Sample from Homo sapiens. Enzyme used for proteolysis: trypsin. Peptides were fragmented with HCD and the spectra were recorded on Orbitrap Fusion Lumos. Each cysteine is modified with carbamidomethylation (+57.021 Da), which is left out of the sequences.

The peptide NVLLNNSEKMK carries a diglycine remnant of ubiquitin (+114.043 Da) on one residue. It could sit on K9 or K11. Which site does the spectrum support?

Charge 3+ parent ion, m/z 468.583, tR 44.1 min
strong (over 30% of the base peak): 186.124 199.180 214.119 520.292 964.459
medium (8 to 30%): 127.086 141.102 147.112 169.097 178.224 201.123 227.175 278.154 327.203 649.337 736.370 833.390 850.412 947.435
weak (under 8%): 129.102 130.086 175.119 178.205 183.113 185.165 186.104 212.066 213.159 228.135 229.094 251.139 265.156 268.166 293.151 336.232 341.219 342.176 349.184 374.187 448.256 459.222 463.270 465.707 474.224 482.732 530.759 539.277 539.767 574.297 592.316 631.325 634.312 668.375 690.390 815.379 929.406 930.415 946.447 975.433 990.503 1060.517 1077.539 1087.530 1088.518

y1 at 147.112 and y2 at 278.154 can be explained by K9 but not by K11. K9 is the modified position, so the peptide reads NVLLNNSEK(gg)MK.

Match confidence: 0.99
Peak annotations: 147.112 = y1; 278.154 = y2; 520.292 = y3; 649.337 = y4; 736.370 = y5; 850.412 = y6; 964.459 = y7; 482.732 = y7^2; 1077.539 = y8; 539.277 = y8^2; 214.119 = b2; 327.203 = b3; 668.375 = b6; 129.102 = y1-18; 130.086 = y1-17; 631.325 = y4-18; 833.390 = y6-17; 946.447 = y7-18; 947.435 = y7-17; 474.224 = y7-17^2; 1060.517 = y8-17; 530.759 = y8-17^2; 186.124 = a2; 185.165 = int. VL-28; 199.180 = int. LL-28; 213.159 = int. VL; 227.175 = int. LL; 228.135 = int. LN; 229.094 = int. NN; 341.219 = int. LLN; 342.176 = int. LNN; 374.187 = int. K(gg)M; 459.222 = int. SEK(gg)